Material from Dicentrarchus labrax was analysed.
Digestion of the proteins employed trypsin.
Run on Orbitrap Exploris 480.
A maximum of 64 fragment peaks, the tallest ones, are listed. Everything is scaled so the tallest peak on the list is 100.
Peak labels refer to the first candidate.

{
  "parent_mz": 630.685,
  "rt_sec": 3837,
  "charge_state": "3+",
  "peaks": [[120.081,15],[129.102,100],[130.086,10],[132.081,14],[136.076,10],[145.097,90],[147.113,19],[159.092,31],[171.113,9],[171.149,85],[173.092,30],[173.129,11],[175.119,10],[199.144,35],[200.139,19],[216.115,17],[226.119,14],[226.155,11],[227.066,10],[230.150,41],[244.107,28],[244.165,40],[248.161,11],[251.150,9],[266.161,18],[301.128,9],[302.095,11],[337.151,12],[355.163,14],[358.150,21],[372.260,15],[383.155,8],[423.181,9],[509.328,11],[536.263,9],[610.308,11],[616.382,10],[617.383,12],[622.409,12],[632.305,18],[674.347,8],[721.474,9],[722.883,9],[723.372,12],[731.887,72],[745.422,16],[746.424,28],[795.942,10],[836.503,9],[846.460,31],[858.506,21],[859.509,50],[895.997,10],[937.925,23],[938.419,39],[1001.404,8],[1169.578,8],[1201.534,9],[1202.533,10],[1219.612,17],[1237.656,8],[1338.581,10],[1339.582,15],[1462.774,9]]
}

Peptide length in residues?
17 residues in total.

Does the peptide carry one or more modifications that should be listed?
No modification to report.

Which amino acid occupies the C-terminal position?
Lysine (K)

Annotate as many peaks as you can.
y(1)+ +K at 147.113; y(2)+ +P at 244.165; y(3)+ +K at 372.260; y(4)+ +H at 509.328; y(5)+ +L at 622.409; y(6)+ +V at 721.474; y(7)+ +D at 836.503; y(11)+ at 1237.656; y(13)+ +PQ at 1462.774; y(13)++ at 731.887; y(14)++ +K at 795.942; y(15)++ +T at 846.460; y(16)++ +V at 895.997; b(2)+ +VV at 199.144; b(11)+ at 1169.578; y(1)-H2O+ at 129.102; y(1)-NH3+ at 130.086; y(2)-H2O+ at 226.155; y(12)-H2O++ at 674.347; y(13)-H2O++ at 722.883; y(13)-NH3++ at 723.372; a(2)+ at 171.149

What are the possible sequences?
VVTKPQGENTDVLHKPK, 0.99